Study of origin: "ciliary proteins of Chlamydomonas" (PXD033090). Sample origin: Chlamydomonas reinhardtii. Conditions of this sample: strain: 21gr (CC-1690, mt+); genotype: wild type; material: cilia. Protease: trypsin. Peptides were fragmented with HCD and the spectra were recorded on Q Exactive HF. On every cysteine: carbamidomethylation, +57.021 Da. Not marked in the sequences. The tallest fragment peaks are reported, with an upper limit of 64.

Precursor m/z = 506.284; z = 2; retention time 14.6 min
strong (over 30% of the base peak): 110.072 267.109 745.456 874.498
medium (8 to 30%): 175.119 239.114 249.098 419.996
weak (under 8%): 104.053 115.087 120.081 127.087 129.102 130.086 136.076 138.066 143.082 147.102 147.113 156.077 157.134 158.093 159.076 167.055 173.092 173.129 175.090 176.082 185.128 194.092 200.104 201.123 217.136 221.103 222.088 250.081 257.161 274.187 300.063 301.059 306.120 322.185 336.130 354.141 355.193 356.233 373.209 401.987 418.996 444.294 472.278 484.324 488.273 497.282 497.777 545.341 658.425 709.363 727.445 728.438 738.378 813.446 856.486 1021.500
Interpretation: HESLTAVVR
Estimated confidence: 99%
Could also be: none found
Calculated mass: 1010.5509 Da
Matched intensity: 73%
Backbone bonds with an ion: 7 of 8
Precursor neutral mass: 1010.553 Da
Interpreted peaks:
110.072  imm(H)
158.093  y1-NH3+
173.092  int(TA)
173.129  int(SL-CO)
175.119  y1+
201.123  int(SL)
239.114  a2+
249.098  b2-H2O+
257.161  y2-NH3+
267.109  b2+
274.187  y2+
336.130  b3-H2O+
354.141  b3+
356.233  y3-NH3+
373.209  int(SLTA)
444.294  y4+
497.282  parent-H2O++
545.341  y5+
658.425  y6+
727.445  y7-H2O+
738.378  b7+
745.456  y7+
856.486  y8-H2O+
874.498  y8+